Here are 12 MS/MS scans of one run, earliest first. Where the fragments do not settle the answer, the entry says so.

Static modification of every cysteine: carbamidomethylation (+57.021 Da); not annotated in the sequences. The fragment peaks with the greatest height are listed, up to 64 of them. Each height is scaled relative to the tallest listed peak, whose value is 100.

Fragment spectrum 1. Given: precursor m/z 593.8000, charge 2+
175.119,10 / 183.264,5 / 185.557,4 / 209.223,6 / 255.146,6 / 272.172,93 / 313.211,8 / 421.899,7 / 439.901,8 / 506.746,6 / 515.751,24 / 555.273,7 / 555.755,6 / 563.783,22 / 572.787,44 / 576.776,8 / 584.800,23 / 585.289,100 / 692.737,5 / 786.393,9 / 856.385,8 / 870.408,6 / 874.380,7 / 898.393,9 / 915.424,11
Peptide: RRESQEEPR
Assignment confidence: 0.99
PTMs: none; Chemical formula: C46H79N19O18; Mass error: +0.3 ppm; Matched intensity: 69%; Backbone bonds with an ion: 5 of 8; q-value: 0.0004; Protein: Epidermal growth factor receptor kinase substrate 8-like protein 2 (EPS8L2, Q9H6S3); Neutral mass: 1185.585 Da
Marked peaks: [(585.289, "parent-NH3 2+"), (272.172, "y2"), (515.751, "y8 2+"), (584.800, "parent-H2O 2+"), (915.424, "b7"), (175.119, "y1"), (898.393, "b7-NH3"), (786.393, "b6"), (313.211, "b2"), (856.385, "y7-H2O"), (255.146, "y2-NH3"), (506.746, "b8 2+")]

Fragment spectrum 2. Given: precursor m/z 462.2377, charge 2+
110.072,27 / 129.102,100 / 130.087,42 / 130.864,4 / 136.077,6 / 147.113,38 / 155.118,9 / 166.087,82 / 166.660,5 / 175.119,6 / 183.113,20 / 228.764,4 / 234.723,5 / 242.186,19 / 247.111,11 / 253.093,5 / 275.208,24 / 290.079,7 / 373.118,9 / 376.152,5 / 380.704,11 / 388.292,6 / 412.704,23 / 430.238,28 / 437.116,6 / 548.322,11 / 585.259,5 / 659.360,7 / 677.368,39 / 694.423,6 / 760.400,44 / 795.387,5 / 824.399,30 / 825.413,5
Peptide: VM[+15.9949]ECLKK
Assignment confidence: 0.99
PTMs: oxidation on M2; Chemical formula: C38H70N10O12S2; Mass error: -0.8 ppm; Matched intensity: 68%; Backbone bonds with an ion: 6 of 6; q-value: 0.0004; Protein: Vacuolar protein sorting-associated protein 35 (VPS35, Q96QK1); Neutral mass: 922.461 Da
Marked peaks: [(129.102, "y1-H2O"), (760.400, "y6-CH4SO"), (130.087, "y1-NH3"), (677.368, "y5"), (147.113, "y1"), (824.399, "y6"), (430.238, "parent-CH4SO 2+"), (275.208, "y2"), (412.704, "y6 2+"), (183.113, "b2-CH4SO"), (247.111, "b2"), (380.704, "y6-CH4SO 2+"), (548.322, "y4"), (659.360, "y5-H2O"), (388.292, "y3"), (437.116, "int M[+15.9949]EC"), (376.152, "b3")]

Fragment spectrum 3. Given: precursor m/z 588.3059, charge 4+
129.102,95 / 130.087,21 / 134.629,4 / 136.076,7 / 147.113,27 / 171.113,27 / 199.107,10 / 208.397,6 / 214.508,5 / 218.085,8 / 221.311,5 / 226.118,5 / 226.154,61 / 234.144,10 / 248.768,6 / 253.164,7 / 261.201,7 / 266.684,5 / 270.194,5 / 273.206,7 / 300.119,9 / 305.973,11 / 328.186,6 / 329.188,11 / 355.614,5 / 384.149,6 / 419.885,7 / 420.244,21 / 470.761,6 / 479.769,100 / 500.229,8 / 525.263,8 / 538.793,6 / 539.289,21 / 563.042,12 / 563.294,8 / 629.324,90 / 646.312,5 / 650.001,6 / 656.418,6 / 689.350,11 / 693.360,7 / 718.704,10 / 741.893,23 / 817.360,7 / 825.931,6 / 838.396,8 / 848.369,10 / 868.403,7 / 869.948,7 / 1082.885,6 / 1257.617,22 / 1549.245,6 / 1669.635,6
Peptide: TPDGNKSPAPKPSDLRPGDVSSK
Assignment confidence: 0.90
PTMs: none; Chemical formula: C99H164N30O36; Mass error: +0.9 ppm; Matched intensity: 71%; Backbone bonds with an ion: 11 of 22; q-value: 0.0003; Protein: Caldesmon (CALD1, Q05682); Neutral mass: 2349.194 Da
Marked peaks: [(479.769, "y9 2+"), (129.102, "y1-H2O"), (629.324, "y12 2+"), (226.154, "int PK"), (147.113, "y1"), (171.113, "a2"), (741.893, "y14 2+"), (420.244, "y4"), (130.087, "y1-NH3"), (563.042, "y22 4+"), (689.350, "y7"), (234.144, "y2"), (199.107, "b2"), (300.119, "int PSD"), (525.263, "int PKPSD"), (563.294, "y22 4+ isotope"), (419.885, "y12 3+"), (693.360, "y13 2+"), (868.403, "b9"), (384.149, "int PDGN"), (825.931, "y16 2+"), (470.761, "y9-H2O 2+"), (270.194, "int LR")]

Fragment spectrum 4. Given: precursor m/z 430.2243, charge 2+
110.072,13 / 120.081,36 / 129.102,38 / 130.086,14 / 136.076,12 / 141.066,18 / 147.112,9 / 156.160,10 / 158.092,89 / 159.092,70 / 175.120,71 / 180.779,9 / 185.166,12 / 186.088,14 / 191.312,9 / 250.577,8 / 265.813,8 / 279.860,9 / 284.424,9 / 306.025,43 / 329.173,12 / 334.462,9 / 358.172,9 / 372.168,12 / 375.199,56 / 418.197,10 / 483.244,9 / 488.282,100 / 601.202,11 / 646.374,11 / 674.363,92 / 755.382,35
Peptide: NAWLAER
Assignment confidence: 0.95
PTMs: none; Chemical formula: C38H58N12O11; Mass error: -0.9 ppm; Matched intensity: 61%; Backbone bonds with an ion: 4 of 6; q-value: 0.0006; Protein: 4'-phosphopantetheine phosphatase (PANK4, Q9NVE7); Neutral mass: 858.434 Da
Marked peaks: [(488.282, "y4"), (674.363, "y5"), (158.092, "a2"), (175.120, "y1"), (159.092, "immonium W"), (375.199, "y3"), (186.088, "b2"), (372.168, "b3"), (329.173, "y5-NH3 2+"), (358.172, "y3-NH3")]

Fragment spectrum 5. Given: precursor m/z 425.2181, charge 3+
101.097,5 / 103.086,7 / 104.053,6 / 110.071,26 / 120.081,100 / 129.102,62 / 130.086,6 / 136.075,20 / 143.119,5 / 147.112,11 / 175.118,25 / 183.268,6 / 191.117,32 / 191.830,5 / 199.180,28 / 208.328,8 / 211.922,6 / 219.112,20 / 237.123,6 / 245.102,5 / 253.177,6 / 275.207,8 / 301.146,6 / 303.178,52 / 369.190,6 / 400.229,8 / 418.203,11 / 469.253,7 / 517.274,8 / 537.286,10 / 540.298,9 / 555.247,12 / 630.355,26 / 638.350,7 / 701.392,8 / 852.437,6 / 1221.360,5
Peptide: KDRHEASGFAR
Assignment confidence: 0.90
PTMs: none; Chemical formula: C53H84N20O17; Mass error: +0.1 ppm; Matched intensity: 30%; Backbone bonds with an ion: 4 of 10; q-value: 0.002; Protein: Splicing factor 45 (RBM17, Q96I25); Neutral mass: 1272.632 Da
Marked peaks: [(120.081, "immonium F"), (110.071, "immonium H"), (175.118, "y1"), (537.286, "b4"), (400.229, "b3"), (369.190, "b6 2+")]

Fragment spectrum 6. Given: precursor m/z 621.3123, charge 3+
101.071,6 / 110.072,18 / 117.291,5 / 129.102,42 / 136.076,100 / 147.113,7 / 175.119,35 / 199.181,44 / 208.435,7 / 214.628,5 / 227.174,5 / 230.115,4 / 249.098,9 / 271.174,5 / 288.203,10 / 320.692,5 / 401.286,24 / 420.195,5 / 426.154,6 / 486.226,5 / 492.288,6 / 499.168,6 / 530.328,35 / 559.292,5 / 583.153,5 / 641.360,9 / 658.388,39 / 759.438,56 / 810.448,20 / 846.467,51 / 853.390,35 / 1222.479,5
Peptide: IIQHCSNYSTQELLR
Assignment confidence: 0.99
PTMs: only the fixed ones; Chemical formula: C79H128N24O26S; Mass error: -0.1 ppm; Matched intensity: 81%; Backbone bonds with an ion: 10 of 14; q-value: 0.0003; Protein: Dynamin-1-like protein (DNM1L, O00429); Neutral mass: 1860.915 Da
Marked peaks: [(136.076, "immonium Y"), (759.438, "y6"), (846.467, "y7"), (199.181, "a2"), (658.388, "y5"), (175.119, "y1"), (530.328, "y4"), (853.390, "b7"), (401.286, "y3"), (110.072, "immonium H"), (288.203, "y2"), (641.360, "y5-NH3"), (426.154, "int QHC"), (492.288, "b4"), (499.168, "int HCSN"), (101.071, "immonium Q"), (320.692, "y5-H2O 2+"), (271.174, "y2-NH3"), (227.174, "b2"), (230.115, "int TQ")]

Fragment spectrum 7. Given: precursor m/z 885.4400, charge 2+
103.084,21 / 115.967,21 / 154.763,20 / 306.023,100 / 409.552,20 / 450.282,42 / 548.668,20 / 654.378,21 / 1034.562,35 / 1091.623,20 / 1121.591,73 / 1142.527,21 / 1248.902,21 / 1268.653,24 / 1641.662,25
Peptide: GTVDEFSGAEIVDKFR
Assignment confidence: 0.90
PTMs: none; Chemical formula: C78H120N20O27; Mass error: +1.3 ppm; Matched intensity: 36%; Backbone bonds with an ion: 4 of 15; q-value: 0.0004; Protein: Xaa-Pro aminopeptidase 2 (XPNPEP2, O43895); Neutral mass: 1768.865 Da
Marked peaks: [(1121.591, "y10"), (450.282, "y3"), (1034.562, "y9"), (1268.653, "y11")]

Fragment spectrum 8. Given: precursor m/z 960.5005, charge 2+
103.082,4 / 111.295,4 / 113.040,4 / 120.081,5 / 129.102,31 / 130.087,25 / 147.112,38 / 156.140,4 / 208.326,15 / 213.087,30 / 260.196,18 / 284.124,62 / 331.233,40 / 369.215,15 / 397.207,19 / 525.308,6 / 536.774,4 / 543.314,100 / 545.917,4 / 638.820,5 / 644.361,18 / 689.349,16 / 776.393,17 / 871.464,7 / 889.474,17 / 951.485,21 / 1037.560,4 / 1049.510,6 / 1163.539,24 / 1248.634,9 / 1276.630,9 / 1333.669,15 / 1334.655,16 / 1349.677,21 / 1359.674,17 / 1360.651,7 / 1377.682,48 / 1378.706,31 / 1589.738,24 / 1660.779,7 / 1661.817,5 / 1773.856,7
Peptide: EFTRLEICNLTPDALK
Assignment confidence: 0.99
PTMs: only the fixed ones; Chemical formula: C84H138N22O27S; Mass error: +2.2 ppm; Matched intensity: 80%; Backbone bonds with an ion: 9 of 15; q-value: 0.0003; Protein: Calpain-1 catalytic subunit (CAPN1, P07384); Neutral mass: 1918.986 Da
Marked peaks: [(543.314, "y5"), (284.124, "int PDA"), (1377.682, "b11"), (331.233, "y3"), (147.112, "y1"), (129.102, "y1-H2O"), (213.087, "int PD"), (130.087, "y1-NH3"), (1163.539, "b9"), (1349.677, "a11"), (951.485, "parent-H2O 2+"), (397.207, "int PDAL"), (644.361, "y6"), (260.196, "y2"), (889.474, "b7"), (776.393, "b6"), (1359.674, "b11-H2O"), (689.349, "b11 2+"), (1248.634, "a10"), (1276.630, "b10"), (1660.779, "b14"), (1360.651, "b11-NH3"), (871.464, "b7-H2O"), (525.308, "y5-H2O"), (1049.510, "b8"), (120.081, "immonium F"), (638.820, "b10 2+")]

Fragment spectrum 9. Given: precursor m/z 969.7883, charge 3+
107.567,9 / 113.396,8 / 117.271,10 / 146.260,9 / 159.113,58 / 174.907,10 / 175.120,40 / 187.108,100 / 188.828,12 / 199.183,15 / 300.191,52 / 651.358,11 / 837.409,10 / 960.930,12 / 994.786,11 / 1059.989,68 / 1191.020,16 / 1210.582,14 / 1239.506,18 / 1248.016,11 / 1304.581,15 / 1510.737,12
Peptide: SVILDCTPTGTHDHYMLEWFLTDR
Assignment confidence: 0.90
PTMs: only the fixed ones; Chemical formula: C129H191N33O40S2; Mass error: +2.2 ppm; Matched intensity: 79%; Backbone bonds with an ion: 9 of 23; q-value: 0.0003; Protein: Basal cell adhesion molecule (BCAM, P50895); Neutral mass: 2906.343 Da
Marked peaks: [(187.108, "b2"), (1059.989, "y17 2+"), (159.113, "a2"), (300.191, "b3"), (175.120, "y1"), (1239.506, "y20-NH3 2+"), (1304.581, "y21 2+"), (1210.582, "y9"), (1510.737, "y11"), (960.930, "y15 2+"), (651.358, "y5"), (837.409, "y6")]

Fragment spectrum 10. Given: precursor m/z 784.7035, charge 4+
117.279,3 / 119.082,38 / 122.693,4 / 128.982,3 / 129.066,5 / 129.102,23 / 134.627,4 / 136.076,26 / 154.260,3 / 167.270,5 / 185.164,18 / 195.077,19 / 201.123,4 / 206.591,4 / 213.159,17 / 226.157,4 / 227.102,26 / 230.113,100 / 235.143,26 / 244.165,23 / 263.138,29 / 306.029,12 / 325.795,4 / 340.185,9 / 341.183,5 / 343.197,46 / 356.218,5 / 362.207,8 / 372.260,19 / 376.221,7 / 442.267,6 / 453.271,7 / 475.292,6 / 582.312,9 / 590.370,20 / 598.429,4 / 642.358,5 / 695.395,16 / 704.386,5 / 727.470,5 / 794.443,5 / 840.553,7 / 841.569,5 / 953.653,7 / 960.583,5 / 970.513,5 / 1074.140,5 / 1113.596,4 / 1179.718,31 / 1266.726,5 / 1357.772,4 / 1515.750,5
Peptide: TQLVYVVADLDKLQEQLPELLEIIKPK
Assignment confidence: 0.90
PTMs: none; Chemical formula: C145H243N33O43; Mass error: +0.2 ppm; Matched intensity: 71%; Backbone bonds with an ion: 10 of 26; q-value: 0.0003; Protein: Conserved oligomeric Golgi complex subunit 2 (COG2, Q14746); Neutral mass: 3134.785 Da
Marked peaks: [(230.113, "b2"), (343.197, "b3"), (263.138, "int VY"), (235.143, "int VY-CO"), (136.076, "immonium Y"), (227.102, "int PE"), (244.165, "y2"), (129.102, "y1-H2O"), (590.370, "y10 2+"), (372.260, "y3"), (185.164, "int LV-CO"), (213.159, "int LV"), (695.395, "int PELLEI"), (340.185, "int LPE"), (582.312, "int PELLE"), (362.207, "int VYV"), (453.271, "int LPEL"), (376.221, "int LVY"), (840.553, "y7"), (442.267, "b4"), (475.292, "int LVYV"), (727.470, "y6"), (356.218, "int ELL"), (970.513, "b17-NH3 2+"), (1074.140, "y18 2+"), (598.429, "y5"), (226.157, "y2-H2O")]

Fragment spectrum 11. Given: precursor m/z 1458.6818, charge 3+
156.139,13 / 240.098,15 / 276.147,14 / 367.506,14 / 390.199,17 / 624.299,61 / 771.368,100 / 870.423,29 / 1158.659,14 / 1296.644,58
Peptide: SIDSNPYDTDKM[+15.9949]AAEFIQQFNNQAFSVGQQLVFSFNEK
Assignment confidence: 0.60
Neutral mass: 4373.024 Da
Marked peaks: [(771.368, "y6"), (624.299, "y5"), (1296.644, "y11"), (390.199, "y3")]

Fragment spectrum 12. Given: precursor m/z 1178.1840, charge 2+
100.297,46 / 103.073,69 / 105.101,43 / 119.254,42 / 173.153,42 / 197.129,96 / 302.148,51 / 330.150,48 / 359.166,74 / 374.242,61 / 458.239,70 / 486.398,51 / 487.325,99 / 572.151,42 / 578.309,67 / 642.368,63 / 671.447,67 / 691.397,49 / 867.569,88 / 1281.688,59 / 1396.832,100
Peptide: GFATVLAEAVTSLDLPVAIINLK
Assignment confidence: 0.60
Neutral mass: 2354.353 Da
Marked peaks: [(487.325, "y4"), (197.129, "int PV"), (867.569, "y8"), (458.239, "b5-H2O"), (671.447, "y6"), (642.368, "b7-H2O"), (374.242, "y3")]

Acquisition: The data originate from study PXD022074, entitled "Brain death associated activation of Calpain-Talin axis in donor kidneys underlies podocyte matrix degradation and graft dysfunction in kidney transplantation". Sample: Homo sapiens. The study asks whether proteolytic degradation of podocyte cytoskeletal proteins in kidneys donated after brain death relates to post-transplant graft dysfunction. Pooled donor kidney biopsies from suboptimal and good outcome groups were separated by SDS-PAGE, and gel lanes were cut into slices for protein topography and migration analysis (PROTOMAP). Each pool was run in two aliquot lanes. Conditions of this sample: run type: fraction series; material: kidney cortex biopsy, pooled; fraction: gel slice 09. Enzyme: trypsin. The measurements were made on Q Exactive HF.